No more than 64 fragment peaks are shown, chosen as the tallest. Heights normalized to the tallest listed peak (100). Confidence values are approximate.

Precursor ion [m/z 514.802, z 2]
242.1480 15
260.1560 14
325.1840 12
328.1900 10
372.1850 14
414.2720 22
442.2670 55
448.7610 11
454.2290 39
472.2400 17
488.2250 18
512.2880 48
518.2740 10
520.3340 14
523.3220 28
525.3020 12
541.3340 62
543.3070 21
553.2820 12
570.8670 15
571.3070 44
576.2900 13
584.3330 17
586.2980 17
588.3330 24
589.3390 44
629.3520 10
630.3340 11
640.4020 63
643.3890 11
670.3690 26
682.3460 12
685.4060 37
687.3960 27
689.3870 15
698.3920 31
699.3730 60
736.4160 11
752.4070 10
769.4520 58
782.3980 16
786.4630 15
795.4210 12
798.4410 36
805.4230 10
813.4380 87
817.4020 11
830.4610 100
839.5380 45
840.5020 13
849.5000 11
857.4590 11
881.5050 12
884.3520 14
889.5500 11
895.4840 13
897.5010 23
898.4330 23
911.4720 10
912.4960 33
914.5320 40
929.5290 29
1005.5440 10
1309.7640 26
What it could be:
1. VVDKVVEQL [99%]
PTMs: none
Molecular formula: C46H81N11O15
Calculated monoisotopic mass: 1027.5914 Da
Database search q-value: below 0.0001
Organism: Flavobacterium johnsoniae
Observed mass: 1027.589 Da
Interpreted peaks:
242.15: y2-H2O
414.27: a4
442.27: b4
523.32: b5-H2O
541.33: b5
640.40: b6
769.45: b7
813.44: y7-NH3
830.46: y7
897.50: b8
912.50: y8-NH3
929.53: y8

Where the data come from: Taxonomy: Flavobacterium johnsoniae. Digested with trypsin. The data come from timsTOF Pro.